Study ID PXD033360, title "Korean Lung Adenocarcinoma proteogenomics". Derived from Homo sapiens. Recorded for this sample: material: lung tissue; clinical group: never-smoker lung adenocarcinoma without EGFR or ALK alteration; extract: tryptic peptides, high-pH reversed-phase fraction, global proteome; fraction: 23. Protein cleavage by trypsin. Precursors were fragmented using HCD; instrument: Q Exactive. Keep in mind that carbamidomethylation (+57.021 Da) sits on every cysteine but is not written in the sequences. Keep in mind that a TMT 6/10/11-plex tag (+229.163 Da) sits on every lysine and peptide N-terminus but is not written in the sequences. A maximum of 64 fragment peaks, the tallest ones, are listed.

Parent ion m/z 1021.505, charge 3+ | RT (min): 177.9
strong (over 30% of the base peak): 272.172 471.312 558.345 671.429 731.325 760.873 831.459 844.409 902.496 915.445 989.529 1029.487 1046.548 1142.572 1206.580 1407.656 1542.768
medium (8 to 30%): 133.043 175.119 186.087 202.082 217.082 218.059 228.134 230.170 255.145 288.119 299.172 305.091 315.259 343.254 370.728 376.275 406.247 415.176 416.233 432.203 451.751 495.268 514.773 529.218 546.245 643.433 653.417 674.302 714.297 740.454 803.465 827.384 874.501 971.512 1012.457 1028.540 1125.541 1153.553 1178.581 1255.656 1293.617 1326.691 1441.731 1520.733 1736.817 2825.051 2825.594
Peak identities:
175.119	y1+ +R
272.172	y2+ +P
432.203	y3+ +C
546.245	y4+ +N
674.302	y5+ +Q
731.325	y6+ +G
844.409	y7+ +L
915.445	y8+ +A
1029.487	y9+ +N
1142.572	y10+ +L
1255.656	y11+ +I
1326.691	y12+ +A
1441.731	y13+ +D
1542.768	y14+ +T
343.254	b1+ +L
471.312	b2+ +Q
558.345	b3+ +S
671.429	b4+ +L
831.459	b5+ +C
902.496	b6+ +A
989.529	b7+ +S
1046.548	b8+ +G
1206.580	b9+ +C
1293.617	b10+ +S
1407.656	b11+ +N
1520.733	b12+ +I
1736.817	b14+ +TD
255.145	y2-NH3+
415.176	y3-NH3+
529.218	y4-NH3+
714.297	y6-NH3+
827.384	y7-NH3+
1012.457	y9-NH3+
1125.541	y10-NH3+
653.417	b4-H2O+
971.512	b7-H2O+
1028.540	b8-H2O+
315.259	a1+
643.433	a4+
803.465	a5+
874.501	a6+
1178.581	a9+
186.087	internal-NA
202.082	internal-SN
217.082	internal-TD
218.059	internal-GC
228.134	internal-NI
288.119	internal-TDA
299.172	internal-LNA
305.091	internal-SGC
133.043	immonium C(cam)
230.170	tag ion
ID: LQSLCASGCSNITDAILNALGQNCPR
Est. probability: 99%
Mods: only the fixed ones; Chemical formula: C122[13C]4H213N38[15N]O43S3; Backbone bonds with an ion: 25 of 25; Order not shown by the fragments: none